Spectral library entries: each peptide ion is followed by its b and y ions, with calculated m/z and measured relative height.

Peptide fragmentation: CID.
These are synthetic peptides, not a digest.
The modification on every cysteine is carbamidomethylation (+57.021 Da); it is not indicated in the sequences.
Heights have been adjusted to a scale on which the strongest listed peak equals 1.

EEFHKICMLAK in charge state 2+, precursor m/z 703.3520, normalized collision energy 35
218.150 ... 0.03 <y_2>
259.092 ... 0.03 <b_2>
331.234 ... 0.05 <y_3>
336.161 ... 0.01 <b_5++>
368.198 ... 0.01 <y_6++>
406.161 ... 0.03 <b_3>
432.246 ... 0.07 <y_7++>
462.274 ... 0.05 <y_4>
500.775 ... 0.18 <y_8++>
538.239 ... 0.12 <b_8++>
543.220 ... 0.13 <b_4>
574.309 ... 0.49 <y_9++>
594.781 ... 0.08 <b_9++>
622.305 ... 0.24 <y_5>
630.299 ... 0.24 <b_10++>
638.831 ... 0.17 <y_10++>
671.315 ... 1.00 <b_5>
735.389 ... 0.29 <y_6>
784.399 ... 0.09 <b_6>
863.484 ... 0.33 <y_7>
944.429 ... 0.06 <b_7>
1000.543 ... 0.09 <y_8>
1075.470 ... 0.03 <b_8>
1147.611 ... 0.04 <y_9>
1188.554 ... 0.08 <b_9>
1259.591 ... 0.17 <b_10>
1276.654 ... 0.03 <y_10>

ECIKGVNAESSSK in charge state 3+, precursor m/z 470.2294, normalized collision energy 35
147.113 ... 0.03 <y_1>
161.092 ... 0.01 <y_3++>
204.608 ... 0.03 <y_4++>
234.145 ... 0.04 <y_2>
266.133 ... 0.02 <b_4++>
269.129 ... 0.06 <y_5++>
290.081 ... 0.03 <b_2>
304.648 ... 0.20 <y_6++>
321.177 ... 0.57 <y_3>
344.178 ... 0.06 <b_6++>
361.669 ... 0.84 <y_7++>
401.200 ... 0.11 <b_7++>
403.165 ... 0.04 <b_3>
408.209 ... 1.00 <y_4>
411.204 ... 0.03 <y_8++>
436.718 ... 0.10 <b_8++>
439.714 ... 0.43 <y_9++>
501.240 ... 0.05 <b_9++>
503.762 ... 0.86 <y_10++>
537.251 ... 0.75 <y_5>
560.304 ... 0.73 <y_11++>
588.272 ... 0.05 <b_11++>
588.281 ... 0.05 <b_5>
608.289 ... 0.52 <y_6>
631.788 ... 0.06 <b_12++>
640.319 ... 0.06 <y_12++>
687.349 ... 0.06 <b_6>
722.332 ... 0.81 <y_7>
801.392 ... 0.01 <b_7>
821.400 ... 0.01 <y_8>
872.429 ... 0.01 <b_8>
878.421 ... 0.02 <y_9>
1001.472 ... 0.01 <b_9>
1119.600 ... 0.01 <y_11>

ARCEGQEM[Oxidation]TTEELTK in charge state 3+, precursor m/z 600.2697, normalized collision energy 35
181.126 ... 0.01 <y_3++>
228.146 ... 0.04 <b_2>
248.160 ... 0.18 <y_2>
259.113 ... 0.02 <b_4++>
287.624 ... 0.03 <b_5++>
351.653 ... 0.26 <b_6++>
361.245 ... 0.16 <y_3>
388.176 ... 0.09 <b_3>
411.216 ... 0.05 <y_7++>
416.174 ... 0.33 <b_7++>
484.734 ... 0.30 <y_8++>
489.692 ... 0.78 <b_8++>
490.287 ... 0.78 <y_4>
517.219 ... 0.31 <b_4>
540.216 ... 0.70 <b_9++>
549.255 ... 0.33 <y_9++>
574.240 ... 0.26 <b_5>
590.740 ... 1.00 <b_10++>
613.284 ... 0.01 <y_10++>
619.330 ... 0.41 <y_5>
655.261 ... 0.10 <b_11++>
702.299 ... 0.63 <b_6>
706.316 ... 0.05 <y_12++>
719.782 ... 0.11 <b_12++>
720.377 ... 0.67 <y_6>
776.324 ... 0.30 <b_13++>
821.425 ... 0.62 <y_7>
826.848 ... 0.45 <b_14++>
831.341 ... 0.35 <b_7>
864.382 ... 0.01 <y_14++>
968.461 ... 0.28 <y_8>
978.377 ... 0.08 <b_8>
1079.424 ... 0.11 <b_9>
1097.503 ... 0.08 <y_9>
1180.472 ... 0.01 <b_10>
1225.562 ... 0.01 <y_10>
1309.515 ... 0.01 <b_11>

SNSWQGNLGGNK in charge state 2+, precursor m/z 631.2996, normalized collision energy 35
202.082 ... 0.10 <b_2>
261.156 ... 0.03 <y_2>
289.114 ... 0.12 <b_3>
318.177 ... 0.10 <y_3>
330.177 ... 0.01 <y_7++>
375.199 ... 0.37 <y_4>
394.206 ... 0.01 <y_8++>
475.194 ... 0.11 <b_4>
487.246 ... 0.07 <y_9++>
488.283 ... 0.20 <y_5>
530.762 ... 0.31 <y_10++>
587.784 ... 0.05 <y_11++>
602.326 ... 0.15 <y_6>
603.252 ... 0.29 <b_5>
659.347 ... 1.00 <y_7>
660.274 ... 0.31 <b_6>
774.317 ... 0.05 <b_7>
787.406 ... 0.63 <y_8>
887.401 ... 0.13 <b_8>
944.422 ... 0.02 <b_9>
973.485 ... 0.31 <y_9>
1001.444 ... 0.02 <b_10>
1060.517 ... 0.34 <y_10>
1115.486 ... 0.07 <b_11>
1174.560 ... 0.01 <y_11>

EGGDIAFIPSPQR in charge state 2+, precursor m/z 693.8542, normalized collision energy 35
244.093 ... 0.01 <b_3>
303.178 ... 0.01 <y_2>
349.203 ... 0.01 <y_6++>
359.120 ... 0.02 <b_4>
400.230 ... 0.05 <y_3>
458.256 ... 0.01 <y_8++>
472.204 ... 0.04 <b_5>
487.262 ... 0.04 <y_4>
543.241 ... 0.09 <b_6>
572.311 ... 0.01 <y_10++>
584.315 ... 1.00 <y_5>
629.333 ... 0.01 <y_12++>
697.399 ... 0.01 <y_6>
803.393 ... 0.48 <b_8>
844.468 ... 0.21 <y_7>
900.446 ... 0.02 <b_9>
915.505 ... 0.17 <y_8>
987.478 ... 0.02 <b_10>
1028.589 ... 0.02 <y_9>
1084.531 ... 0.01 <b_11>
1143.616 ... 0.01 <y_10>
1200.637 ... 0.01 <y_11>
1212.589 ... 0.01 <b_12>
1257.659 ... 0.01 <y_12>

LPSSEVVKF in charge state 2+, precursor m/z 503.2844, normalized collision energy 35
166.086 ... 0.06 <y_1>
211.144 ... 0.09 <b_2>
294.181 ... 0.12 <y_2>
298.176 ... 0.02 <b_3>
311.184 ... 0.01 <y_5++>
354.700 ... 0.01 <y_6++>
385.208 ... 0.01 <b_4>
393.250 ... 0.04 <y_3>
398.216 ... 0.01 <y_7++>
420.745 ... 0.06 <b_8++>
446.742 ... 1.00 <y_8++>
492.318 ... 0.04 <y_4>
514.251 ... 0.02 <b_5>
613.319 ... 0.06 <b_6>
621.361 ... 0.04 <y_5>
708.393 ... 0.06 <y_6>
712.388 ... 0.22 <b_7>
795.425 ... 0.25 <y_7>
840.483 ... 0.12 <b_8>
892.477 ... 0.11 <y_8>

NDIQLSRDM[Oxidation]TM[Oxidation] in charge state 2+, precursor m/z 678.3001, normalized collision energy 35
230.077 ... 0.11 <b_2>
267.101 ... 0.13 <y_2>
343.136 ... 0.59 <y_5++>
343.161 ... 0.59 <b_3>
386.652 ... 0.01 <y_6++>
414.136 ... 0.04 <y_3>
414.222 ... 0.04 <b_7++>
443.194 ... 0.01 <y_7++>
471.220 ... 0.18 <b_4>
507.223 ... 0.05 <y_8++>
529.163 ... 0.18 <y_4>
545.253 ... 0.02 <b_9++>
563.765 ... 0.35 <y_9++>
584.304 ... 0.49 <b_5>
595.777 ... 0.08 <b_10++>
621.279 ... 0.19 <y_10++>
671.336 ... 0.04 <b_6>
685.264 ... 0.13 <y_5>
772.296 ... 1.00 <y_6>
827.437 ... 0.30 <b_7>
885.380 ... 0.66 <y_7>
942.464 ... 0.12 <b_8>
1013.439 ... 0.59 <y_8>
1089.499 ... 0.21 <b_9>
1126.523 ... 0.07 <y_9>
1190.547 ... 0.20 <b_10>

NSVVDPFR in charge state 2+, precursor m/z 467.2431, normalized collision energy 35
175.119 ... 0.01 <y_1>
202.082 ... 0.15 <b_2>
301.151 ... 0.53 <b_3>
317.171 ... 0.01 <y_5++>
322.187 ... 0.01 <y_2>
366.706 ... 0.02 <y_6++>
400.219 ... 0.14 <b_4>
410.222 ... 0.03 <y_7++>
419.240 ... 0.13 <y_3>
515.246 ... 0.05 <b_5>
534.267 ... 0.29 <y_4>
612.299 ... 0.01 <b_6>
633.336 ... 1.00 <y_5>
732.404 ... 0.31 <y_6>
759.367 ... 0.01 <b_7>
819.436 ... 0.01 <y_7>

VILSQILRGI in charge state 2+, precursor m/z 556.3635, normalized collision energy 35
189.123 ... 0.17 <y_2>
213.160 ... 0.23 <b_2>
286.200 ... 0.01 <y_5++>
326.244 ... 0.14 <b_3>
345.224 ... 0.63 <y_3>
350.229 ... 0.01 <y_6++>
413.276 ... 0.13 <b_4>
450.287 ... 0.30 <y_8++>
458.309 ... 0.39 <y_4>
462.305 ... 1.00 <b_8++>
490.816 ... 0.41 <b_9++>
506.829 ... 0.03 <y_9++>
541.334 ... 0.15 <b_5>
571.393 ... 0.26 <y_5>
654.419 ... 0.29 <b_6>
699.451 ... 0.16 <y_6>
767.503 ... 0.43 <b_7>
786.483 ... 0.49 <y_7>
899.567 ... 0.73 <y_8>
923.604 ... 0.94 <b_8>
980.625 ... 0.26 <b_9>
1012.651 ... 0.01 <y_9>

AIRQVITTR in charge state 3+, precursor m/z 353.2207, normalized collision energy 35
171.118 ... 0.03 <b_3++>
175.119 ... 0.15 <y_1>
185.128 ... 0.10 <b_2>
189.111 ... 0.04 <y_3++>
235.148 ... 0.07 <b_4++>
245.653 ... 0.19 <y_4++>
276.167 ... 0.20 <y_2>
284.682 ... 0.17 <b_5++>
295.187 ... 0.01 <y_5++>
341.224 ... 1.00 <b_6++>
341.230 ... 1.00 <b_3>
359.216 ... 0.33 <y_6++>
377.214 ... 0.64 <y_3>
391.748 ... 0.15 <b_7++>
437.267 ... 0.39 <y_7++>
442.272 ... 0.06 <b_8++>
469.288 ... 0.03 <b_4>
490.298 ... 0.17 <y_4>
493.809 ... 0.02 <y_8++>
568.357 ... 0.16 <b_5>
589.367 ... 0.01 <y_5>
681.441 ... 0.01 <b_6>
717.425 ... 0.01 <y_6>